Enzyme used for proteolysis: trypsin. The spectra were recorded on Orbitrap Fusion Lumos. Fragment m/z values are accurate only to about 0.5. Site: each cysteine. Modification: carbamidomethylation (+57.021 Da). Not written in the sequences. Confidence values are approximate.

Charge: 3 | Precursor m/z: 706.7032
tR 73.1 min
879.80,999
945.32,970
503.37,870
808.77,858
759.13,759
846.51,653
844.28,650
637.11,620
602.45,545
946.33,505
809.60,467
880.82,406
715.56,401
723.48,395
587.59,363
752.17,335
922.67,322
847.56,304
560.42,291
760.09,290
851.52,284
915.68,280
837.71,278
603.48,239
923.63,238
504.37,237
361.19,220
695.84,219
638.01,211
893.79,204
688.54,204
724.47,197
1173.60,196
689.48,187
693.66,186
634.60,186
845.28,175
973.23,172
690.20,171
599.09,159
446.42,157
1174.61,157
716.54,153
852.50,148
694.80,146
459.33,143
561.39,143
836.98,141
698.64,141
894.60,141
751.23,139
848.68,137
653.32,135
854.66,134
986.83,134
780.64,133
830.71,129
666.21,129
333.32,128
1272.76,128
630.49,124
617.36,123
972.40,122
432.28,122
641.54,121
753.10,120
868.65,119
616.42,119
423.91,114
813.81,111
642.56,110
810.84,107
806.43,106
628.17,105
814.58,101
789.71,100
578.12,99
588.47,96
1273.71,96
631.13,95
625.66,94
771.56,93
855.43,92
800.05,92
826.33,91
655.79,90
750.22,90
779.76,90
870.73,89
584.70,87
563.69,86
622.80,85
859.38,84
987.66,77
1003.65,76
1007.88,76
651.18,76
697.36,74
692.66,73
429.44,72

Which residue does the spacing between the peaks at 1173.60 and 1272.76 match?
Peak-to-peak difference 99.16; matches valine (V), residue mass 99.07.

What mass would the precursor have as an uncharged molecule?
2117.088 Da, calculated as (m/z − 1.00728) × 3.

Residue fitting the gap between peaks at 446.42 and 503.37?
Delta = 56.95; match: glycine (G) (residue mass 57.02).

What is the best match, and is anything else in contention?
NDMAALTAAGKEVMIVGIGEK, secure, 99%

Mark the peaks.
  879.80 y18++
  945.32 y19++
  503.37 y5+
  808.77 y16++ or b16++
  759.13 b15++
  846.51 y8+
  844.28 y17++
  637.11 b13++
  602.45 y6+
  715.56 y7+
  587.59 b12++
  752.17 y15++
  847.56 y8+ M+1
  603.48 y6+ M+1
  504.37 y5+ M+1
  361.19 b3+
  893.79 b18++
  1173.60 b12+
  446.42 y4+
  1174.61 b12+ M+1
  716.54 y7+ M+1
  836.98 b17++
  986.83 b20++
  666.21 y13++
  333.32 y3+
  1272.76 b13+
  630.49 y12++ or y19+++
  432.28 b4+
  616.42 b6+
  1273.71 b13+ M+1
  859.38 b9+
  697.36 y7-H2O+
  692.66 y14-H2O++
  429.44 y4-NH3+